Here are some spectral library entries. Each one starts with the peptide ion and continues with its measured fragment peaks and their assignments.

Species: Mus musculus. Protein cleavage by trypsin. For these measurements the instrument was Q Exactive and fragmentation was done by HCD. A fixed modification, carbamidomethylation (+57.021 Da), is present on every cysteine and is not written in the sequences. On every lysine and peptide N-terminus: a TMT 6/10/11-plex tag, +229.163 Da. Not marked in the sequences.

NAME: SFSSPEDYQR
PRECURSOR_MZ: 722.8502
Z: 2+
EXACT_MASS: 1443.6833
# m/z,Relative,Annotation
112.088,9,R-NH3 immonium
116.071,9,
136.076,43,Y immonium
158.093,11,y(1)-NH3
158.118,8,
175.119,62,y(1)
175.157,7,
176.160,7,
181.097,8,
188.160,9,
227.103,10,int(PE)
230.171,71,tag ion
251.103,7,
268.140,6,
269.125,7,
286.152,13,y(2)-NH3
289.208,16,a(1)
292.129,11,int(YQ)
303.178,10,y(2)
317.203,32,b(1)
342.130,27,int(PED)
431.204,6,
436.276,15,a(2)
464.271,20,b(2)
466.242,100,y(3)
523.309,7,a(3)
551.303,23,b(3)
581.268,18,y(4)
610.341,14,a(4)
620.325,17,b(4)-H2O
638.336,47,b(4)
807.365,10,y(6)
864.433,10,b(6)
979.459,46,b(7)
981.443,10,
982.426,6,
1215.534,7,
1287.566,14,
1288.569,16,
1289.574,17,
How sure: 99%

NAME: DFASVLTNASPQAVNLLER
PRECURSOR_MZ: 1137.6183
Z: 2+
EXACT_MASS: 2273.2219
# m/z,Relative,Annotation
115.087,6,
120.081,7,F immonium
175.119,35,y(1)
226.119,17,int(PQ)
230.171,38,tag ion
273.213,28,
297.156,12,int(PQA)
345.198,100,b(1)
396.225,7,int(PQAV)
464.271,36,a(2)
492.266,53,b(2)
535.309,17,a(3)
563.304,49,b(3)
622.340,17,a(4)
632.325,37,b(4)-H2O
644.374,9,y(5)
650.335,75,b(4)
703.397,8,
721.408,18,a(5)
731.393,25,b(5)-H2O
749.404,37,b(5)
814.482,5,y(7)
862.488,27,b(6)
945.526,7,b(7)-H2O
963.536,7,b(7)
1039.592,20,y(9)
1077.578,6,b(8)
1126.623,11,y(10)
1129.609,6,
1148.617,7,b(9)
1197.662,9,y(11)
1235.651,7,b(10)
1236.650,8,b(10) 13C
1311.701,8,y(12)
1312.707,9,y(12) 13C
1412.749,12,y(13)
1413.755,15,y(13) 13C
1525.834,12,y(14)
1526.838,13,y(14) 13C
1712.940,7,
How sure: 99%

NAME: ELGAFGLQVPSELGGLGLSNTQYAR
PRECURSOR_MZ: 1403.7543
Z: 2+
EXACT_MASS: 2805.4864
# m/z,Relative,Annotation
112.087,5,R-NH3 immonium
120.081,11,F immonium
136.076,3,Y immonium
143.118,5,int(LG-CO)
167.082,3,
171.113,5,int(LG)
175.119,21,y(1)
176.160,3,
186.153,8,
188.160,9,
230.171,81,tag ion
246.156,2,y(2)
296.124,3,int(PSE-H2O)
314.135,3,int(PSE)
331.218,44,a(1)
359.213,100,b(1)
361.224,3,
444.303,16,a(2)
446.241,5,int(FGLQ)
472.297,36,b(2)
529.319,76,b(3)
537.279,7,y(4)
572.362,23,a(4)
600.356,71,b(4)
638.326,3,y(5)
719.431,15,a(5)
747.424,25,b(5)
752.370,3,y(6)
804.448,44,b(6)
839.403,6,y(7)
889.535,15,a(7)
917.529,34,b(7)
934.558,11,
1009.505,6,y(9)
1017.592,8,a(8)
1045.589,47,b(8)
1144.660,13,b(9)
1236.629,8,y(12)
1349.715,8,y(13)
1662.848,20,y(16)
How sure: 99%

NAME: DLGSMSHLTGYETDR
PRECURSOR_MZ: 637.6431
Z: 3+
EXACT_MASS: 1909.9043
# m/z,Relative,Annotation
104.053,4,M immonium
110.072,100,H immonium
112.087,3,R-NH3 immonium
116.071,3,
136.076,7,Y immonium
158.093,6,y(1)-NH3
175.119,35,y(1)
179.093,5,
197.104,7,int(SH-CO)
223.156,4,int(HL-CO)
225.099,5,int(SH)
230.170,9,tag ion
251.150,5,int(HL)
273.212,3,
345.197,11,b(1)
374.167,3,y(3)-NH3
391.194,7,y(3)
430.287,2,a(2)
456.235,3,
458.282,6,b(2)
465.240,8,
470.232,5,b(7)-H2O++
479.237,5,b(7)++
515.303,9,b(3)
520.236,2,y(4)
574.341,6,a(4)
584.324,7,b(4)-H2O
602.335,24,b(4)
683.299,2,y(5)
705.380,6,a(5)
715.365,5,b(5)-H2O
733.375,17,b(5)
740.321,10,y(6)
792.412,8,a(6)
797.341,4,
802.397,21,b(6)-H2O
820.408,31,b(6)
841.369,25,y(7)
936.442,3,y(8)-H2O
954.453,12,y(8)
How sure: 99%